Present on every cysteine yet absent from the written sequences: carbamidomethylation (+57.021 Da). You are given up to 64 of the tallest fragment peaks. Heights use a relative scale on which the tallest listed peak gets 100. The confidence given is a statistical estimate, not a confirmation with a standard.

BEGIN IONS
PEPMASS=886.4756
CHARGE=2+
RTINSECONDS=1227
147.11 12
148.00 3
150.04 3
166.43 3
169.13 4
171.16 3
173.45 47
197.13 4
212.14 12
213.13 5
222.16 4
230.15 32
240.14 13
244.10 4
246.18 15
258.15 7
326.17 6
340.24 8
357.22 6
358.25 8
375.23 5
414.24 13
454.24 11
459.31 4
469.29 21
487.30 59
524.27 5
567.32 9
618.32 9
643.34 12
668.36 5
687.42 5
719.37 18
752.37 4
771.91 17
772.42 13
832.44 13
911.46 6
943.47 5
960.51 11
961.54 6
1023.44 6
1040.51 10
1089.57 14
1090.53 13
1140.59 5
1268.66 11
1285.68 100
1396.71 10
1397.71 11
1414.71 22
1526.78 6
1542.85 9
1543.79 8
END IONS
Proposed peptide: TKKEPVEQLTNEEVK - very strong, 99%
Mods: none
Calculated mass: 1770.9363 Da
Precursor error: +0.2 ppm
Explained intensity: 71%
Bonds covered: 11 of 14
Order taken from the database: T1-K2, P5-V6, N11-E12
Peak annotations: 147.11 is y1, 246.18 is y2, 375.23 is y3, 618.32 is y5, 719.37 is y6, 832.44 is y7, 960.51 is y8, 1089.57 is y9, 1285.68 is y11, 643.34 is y11(2+), 1414.71 is y12, 771.91 is y13(2+), 230.15 is b2, 358.25 is b3, 487.30 is b4, 1397.71 is b12, 1526.78 is b13, 357.22 is y3-H2O, 943.47 is y8-NH3, 1268.66 is y11-NH3, 1396.71 is y12-H2O, 212.14 is b2-H2O, 213.13 is b2-NH3, 340.24 is b3-H2O, 469.29 is b4-H2O, 567.32 is b5-NH3, 169.13 is int(PV-CO), 197.13 is int(PV), 240.14 is int(KE-H2O), 258.15 is int(KE)

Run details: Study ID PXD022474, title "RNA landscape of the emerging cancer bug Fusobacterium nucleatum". The sample was sourced from Fusobacterium nucleatum subsp. nucleatum ATCC 23726. Conditions of this sample: strain: ATCC 23726. The proteins were cleaved with trypsin. Fragmentation: HCD; instrument: Orbitrap Fusion.